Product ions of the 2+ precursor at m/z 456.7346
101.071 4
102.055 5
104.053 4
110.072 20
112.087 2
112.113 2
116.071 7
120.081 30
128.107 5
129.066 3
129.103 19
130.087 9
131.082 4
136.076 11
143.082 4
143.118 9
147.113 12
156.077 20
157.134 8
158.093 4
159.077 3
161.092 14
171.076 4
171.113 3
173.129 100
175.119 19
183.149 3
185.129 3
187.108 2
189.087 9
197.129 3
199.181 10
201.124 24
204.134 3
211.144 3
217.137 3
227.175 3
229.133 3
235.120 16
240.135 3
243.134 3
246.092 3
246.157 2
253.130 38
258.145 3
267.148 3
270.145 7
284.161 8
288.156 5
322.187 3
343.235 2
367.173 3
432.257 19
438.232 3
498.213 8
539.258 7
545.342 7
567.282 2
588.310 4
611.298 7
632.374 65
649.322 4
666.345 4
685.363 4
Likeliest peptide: TSLIMNPH
Reliability: 0.99
Intensity explained: 24%; Cleavages seen: 6 of 7; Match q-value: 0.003; Species: Homo sapiens; Precursor neutral mass: 911.455 Da; Peptide ends: one end was not made by the enzyme; Order not shown by the fragments: T1-S2
Peak assignments: 156.08: y1 +H | 253.13: y2 +P | 367.17: y3 +N | 498.21: y4 +M | 611.30: y5 +I | 189.09: b2 +TS | 235.12: y2-H2O | 171.08: b2-H2O | 284.16: b3-H2O | 161.09: a2 | 104.05: imm. M | 110.07: imm. H

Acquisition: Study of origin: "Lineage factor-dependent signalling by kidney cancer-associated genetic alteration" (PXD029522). Sampled organism(s): Homo sapiens. Recorded for this sample: material: cells; health: clear cell renal cell carcinoma; treatment: anti-PAX8 pull-down. Protease for the digest: trypsin. Acquisition details: instrument Q Exactive, fragmentation HCD.